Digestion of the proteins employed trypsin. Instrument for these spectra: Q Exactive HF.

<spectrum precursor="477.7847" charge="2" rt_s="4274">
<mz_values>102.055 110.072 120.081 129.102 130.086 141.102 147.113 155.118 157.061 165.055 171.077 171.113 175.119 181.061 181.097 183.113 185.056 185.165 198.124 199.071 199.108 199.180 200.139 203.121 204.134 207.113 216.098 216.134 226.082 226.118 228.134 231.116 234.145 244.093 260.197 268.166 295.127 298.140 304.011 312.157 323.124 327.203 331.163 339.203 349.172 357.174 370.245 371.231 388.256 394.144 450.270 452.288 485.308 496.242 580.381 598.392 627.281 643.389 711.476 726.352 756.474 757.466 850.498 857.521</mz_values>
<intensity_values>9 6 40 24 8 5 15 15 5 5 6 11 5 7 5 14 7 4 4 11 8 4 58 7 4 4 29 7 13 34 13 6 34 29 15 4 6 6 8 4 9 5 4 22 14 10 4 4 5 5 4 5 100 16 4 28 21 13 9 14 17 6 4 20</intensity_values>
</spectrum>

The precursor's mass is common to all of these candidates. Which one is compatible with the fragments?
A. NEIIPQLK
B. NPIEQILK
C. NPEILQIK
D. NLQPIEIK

Option A.

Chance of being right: 99%
Peak identities:
immonium E 102.055
y1-H2O 129.102
y1-NH3 130.086
y1 147.113
a2 216.098
b2-H2O 226.082
b2 244.093
y2 260.197
internal IPQ 339.203
b3 357.174
y3-H2O 370.245
y3-NH3 371.231
y3 388.256
internal IIPQ 452.288
y4 485.308
y5 598.392
y6 711.476